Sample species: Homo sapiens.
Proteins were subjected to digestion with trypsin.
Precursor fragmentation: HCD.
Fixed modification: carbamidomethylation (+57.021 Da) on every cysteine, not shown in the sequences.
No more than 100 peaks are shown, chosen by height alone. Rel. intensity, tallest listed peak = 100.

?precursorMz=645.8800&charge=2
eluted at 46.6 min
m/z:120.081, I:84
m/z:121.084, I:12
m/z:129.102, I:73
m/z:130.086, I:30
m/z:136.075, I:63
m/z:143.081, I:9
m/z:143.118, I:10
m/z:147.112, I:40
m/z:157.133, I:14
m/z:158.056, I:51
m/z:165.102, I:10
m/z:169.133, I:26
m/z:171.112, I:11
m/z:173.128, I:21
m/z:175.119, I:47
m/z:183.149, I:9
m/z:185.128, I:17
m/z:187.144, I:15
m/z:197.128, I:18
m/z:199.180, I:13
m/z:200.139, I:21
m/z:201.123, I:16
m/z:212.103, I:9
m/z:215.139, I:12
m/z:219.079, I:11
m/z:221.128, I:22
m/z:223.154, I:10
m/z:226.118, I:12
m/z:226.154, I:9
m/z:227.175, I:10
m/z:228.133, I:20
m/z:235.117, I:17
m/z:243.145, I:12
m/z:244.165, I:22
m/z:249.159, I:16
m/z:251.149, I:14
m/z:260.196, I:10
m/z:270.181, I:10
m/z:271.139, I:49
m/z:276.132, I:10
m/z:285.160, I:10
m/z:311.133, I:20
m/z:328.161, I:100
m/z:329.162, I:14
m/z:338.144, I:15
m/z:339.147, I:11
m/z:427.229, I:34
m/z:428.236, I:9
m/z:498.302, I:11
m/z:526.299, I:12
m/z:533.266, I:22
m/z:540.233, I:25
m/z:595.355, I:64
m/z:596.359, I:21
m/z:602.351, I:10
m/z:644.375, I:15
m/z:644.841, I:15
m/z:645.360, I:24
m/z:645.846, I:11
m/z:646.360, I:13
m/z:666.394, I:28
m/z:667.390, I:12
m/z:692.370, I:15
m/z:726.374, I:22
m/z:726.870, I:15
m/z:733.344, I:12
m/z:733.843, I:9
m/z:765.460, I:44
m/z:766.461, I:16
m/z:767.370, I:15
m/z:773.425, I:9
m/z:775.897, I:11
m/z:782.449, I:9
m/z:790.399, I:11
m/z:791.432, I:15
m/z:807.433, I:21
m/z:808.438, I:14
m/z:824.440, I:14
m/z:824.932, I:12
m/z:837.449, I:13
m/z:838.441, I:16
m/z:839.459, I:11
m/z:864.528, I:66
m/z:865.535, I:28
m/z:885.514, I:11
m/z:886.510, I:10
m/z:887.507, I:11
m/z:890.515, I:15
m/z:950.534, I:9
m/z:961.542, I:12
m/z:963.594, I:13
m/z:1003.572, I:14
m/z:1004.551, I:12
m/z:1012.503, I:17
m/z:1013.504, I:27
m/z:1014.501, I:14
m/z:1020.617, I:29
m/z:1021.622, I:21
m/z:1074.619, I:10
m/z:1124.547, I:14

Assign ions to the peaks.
[(147.112, "y1+ +K"), (260.196, "y2+ +L"), (498.302, "y4+ +HT"), (595.355, "y5+ +P"), (666.394, "y6+ +A"), (765.460, "y7+ +V"), (864.528, "y8+ +V"), (963.594, "y9+ +V"), (1020.617, "y10+ +G"), (158.056, "b1+ +(carb)-N"), (271.139, "b2+ +L"), (328.161, "b3+ +G"), (427.229, "b4+ +V"), (526.299, "b5+ +V"), (129.102, "y1-H2O+"), (130.086, "y1-NH3+"), (311.133, "b3-NH3+"), (243.145, "a2+"), (270.181, "int(LGV)"), (329.162, "b3+ isotope"), (428.236, "b4+ isotope"), (596.359, "y5+ isotope"), (766.461, "y7+ isotope"), (865.535, "y8+ isotope"), (1021.622, "y10+ isotope")]

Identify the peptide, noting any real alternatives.
(carb)-NLGVVVAPHTLK
Chance of being right: 0.99